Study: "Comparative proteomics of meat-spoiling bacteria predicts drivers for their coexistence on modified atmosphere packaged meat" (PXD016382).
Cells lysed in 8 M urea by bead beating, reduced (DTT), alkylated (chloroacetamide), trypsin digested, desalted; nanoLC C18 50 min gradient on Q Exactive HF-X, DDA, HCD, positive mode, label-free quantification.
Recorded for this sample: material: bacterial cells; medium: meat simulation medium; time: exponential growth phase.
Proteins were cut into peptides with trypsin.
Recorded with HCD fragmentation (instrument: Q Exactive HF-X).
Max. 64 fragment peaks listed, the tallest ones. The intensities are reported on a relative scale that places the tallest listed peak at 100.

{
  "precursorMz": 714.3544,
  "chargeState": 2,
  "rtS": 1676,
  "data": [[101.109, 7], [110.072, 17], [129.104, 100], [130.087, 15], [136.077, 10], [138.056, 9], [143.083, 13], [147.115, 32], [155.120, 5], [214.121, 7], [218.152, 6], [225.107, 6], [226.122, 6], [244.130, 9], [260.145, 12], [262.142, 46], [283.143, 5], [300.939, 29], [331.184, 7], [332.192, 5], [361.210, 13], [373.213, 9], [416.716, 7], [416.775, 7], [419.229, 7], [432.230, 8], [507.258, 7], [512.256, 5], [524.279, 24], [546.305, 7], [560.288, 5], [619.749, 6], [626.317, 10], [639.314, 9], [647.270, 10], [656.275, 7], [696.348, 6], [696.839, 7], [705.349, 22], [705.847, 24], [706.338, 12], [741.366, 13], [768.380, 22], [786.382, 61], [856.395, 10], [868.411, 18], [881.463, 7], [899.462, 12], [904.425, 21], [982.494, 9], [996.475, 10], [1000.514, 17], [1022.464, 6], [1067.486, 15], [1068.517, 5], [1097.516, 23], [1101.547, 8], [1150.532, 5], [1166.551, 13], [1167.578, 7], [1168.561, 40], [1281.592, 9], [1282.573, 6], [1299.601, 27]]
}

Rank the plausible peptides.
KMATQTQDYVDK
Est. probability: 99%

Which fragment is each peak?
y1 = 147.115, y2 = 262.142, y3 = 361.210, y4 = 524.279, y5 = 639.314, y7 = 868.411, y8 = 996.475, y9 = 1097.516, y10 = 1168.561, y11 = 1299.601, b2 = 260.145, b3 = 331.184, b4 = 432.230, b5 = 560.288, b8 = 904.425, b9 = 1067.486, b10 = 1166.551, b11 = 1281.592, y1-H2O = 129.104, y1-NH3 = 130.087, y2-H2O = 244.130, y4-NH3 = 507.258, y10-H2O = 1150.532, y11-NH3 = 1282.573, a1 = 101.109, precursor-H2O(2+) = 705.349, precursor-NH3(2+) = 705.847, immonium Y = 136.077

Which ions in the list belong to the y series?
y1, y2, y3, y4, y5, y7, y8, y9, y10 and y11.